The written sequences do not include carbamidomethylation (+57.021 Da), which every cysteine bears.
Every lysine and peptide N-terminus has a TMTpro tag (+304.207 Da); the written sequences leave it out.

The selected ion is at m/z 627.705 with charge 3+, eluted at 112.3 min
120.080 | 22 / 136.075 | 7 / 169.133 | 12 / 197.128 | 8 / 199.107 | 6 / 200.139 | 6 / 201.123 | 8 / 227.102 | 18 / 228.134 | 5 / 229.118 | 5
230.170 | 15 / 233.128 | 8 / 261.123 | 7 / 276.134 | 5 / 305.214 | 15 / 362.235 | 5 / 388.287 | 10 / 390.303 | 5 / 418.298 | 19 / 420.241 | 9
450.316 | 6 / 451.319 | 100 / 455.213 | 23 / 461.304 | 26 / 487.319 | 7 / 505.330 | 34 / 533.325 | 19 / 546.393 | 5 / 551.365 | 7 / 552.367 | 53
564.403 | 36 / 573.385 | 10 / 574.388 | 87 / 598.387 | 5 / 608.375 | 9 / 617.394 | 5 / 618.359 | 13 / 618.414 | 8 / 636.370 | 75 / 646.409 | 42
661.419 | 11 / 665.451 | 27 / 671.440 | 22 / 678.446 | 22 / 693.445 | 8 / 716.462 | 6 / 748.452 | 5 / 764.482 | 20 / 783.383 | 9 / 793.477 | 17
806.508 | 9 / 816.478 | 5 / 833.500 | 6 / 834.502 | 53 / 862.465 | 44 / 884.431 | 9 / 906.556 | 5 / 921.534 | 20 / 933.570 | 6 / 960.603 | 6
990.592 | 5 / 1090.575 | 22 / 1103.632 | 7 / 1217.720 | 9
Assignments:
ion	m/z
y_1	451.319
y_2	564.403
y_3	678.446
y_5	906.556
b_1	418.298
b_2	505.330
b_3	636.370
b_5	862.465
b_7	1090.575
y_2-H2O	546.393
y_3-NH3	661.419
b_2-H2O	487.319
b_3-H2O	618.359
a_1	390.303
a_3	608.375
internal-PEID	455.213
whole tag	305.214
Putative peptide: ISMPEIDLNLK
Confidence: almost certain
Formula: C72[13C]14H147N15[15N]4O24S
Calculated mass: 1880.0938 Da
Bond coverage: 9 of 10
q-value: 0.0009
Measured neutral mass: 1880.093 Da
Order not shown by the fragments: P4-E5

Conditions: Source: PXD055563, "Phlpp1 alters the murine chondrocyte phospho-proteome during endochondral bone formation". The specimen is from Mus musculus. The protein sample was treated with trypsin for digestion. Instrument for these spectra: Orbitrap Fusion Lumos.